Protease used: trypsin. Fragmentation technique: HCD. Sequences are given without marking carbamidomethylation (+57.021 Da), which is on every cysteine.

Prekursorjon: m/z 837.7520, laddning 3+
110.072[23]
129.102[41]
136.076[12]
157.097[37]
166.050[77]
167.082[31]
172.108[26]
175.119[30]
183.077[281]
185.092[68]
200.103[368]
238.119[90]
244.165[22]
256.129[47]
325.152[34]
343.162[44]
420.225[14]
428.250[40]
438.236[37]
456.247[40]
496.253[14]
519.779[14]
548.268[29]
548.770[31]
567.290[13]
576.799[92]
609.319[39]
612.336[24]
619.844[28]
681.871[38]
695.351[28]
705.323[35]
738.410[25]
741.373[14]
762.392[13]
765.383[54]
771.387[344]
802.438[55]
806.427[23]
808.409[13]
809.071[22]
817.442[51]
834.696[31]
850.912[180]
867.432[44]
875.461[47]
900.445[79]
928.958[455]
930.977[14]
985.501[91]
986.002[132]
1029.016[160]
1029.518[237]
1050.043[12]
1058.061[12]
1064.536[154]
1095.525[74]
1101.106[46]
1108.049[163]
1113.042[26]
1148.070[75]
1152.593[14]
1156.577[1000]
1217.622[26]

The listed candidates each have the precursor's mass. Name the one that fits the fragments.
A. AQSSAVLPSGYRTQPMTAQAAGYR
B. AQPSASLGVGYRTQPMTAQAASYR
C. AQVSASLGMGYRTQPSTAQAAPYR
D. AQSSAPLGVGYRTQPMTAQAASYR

Choice B (AQPSASLGVGYRTQPMTAQAASYR). b and y ions matched: 6 for A, 16 for B, 3 for C and 14 for D.

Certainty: very strong
Matched peaks: 129.102 int. GV-CO, 136.076 imm(Y), 157.097 int. GV, 167.082 int. PS-H2O, 172.108 a2, 175.119 y1, 183.077 b2-NH3, 185.092 int. PS, 200.103 b2, 238.119 int. PSA-H2O, 256.129 int. PSA, 343.162 int. PSAS, 456.247 int. PSASL, 496.253 y4, 548.268 y10++, 548.770 y10++ M+1, 567.290 y5, 695.351 y6, 771.387 y22+++, 850.912 y15++, 867.432 y8, 900.445 y16++, 928.958 y17++, 985.501 y18++, 986.002 y18++ M+1, 1029.016 y19++, 1029.518 y19++ M+1, 1064.536 y20++, 1095.525 y10, 1108.049 y21++, 1148.070 y22-NH3++, 1156.577 y22++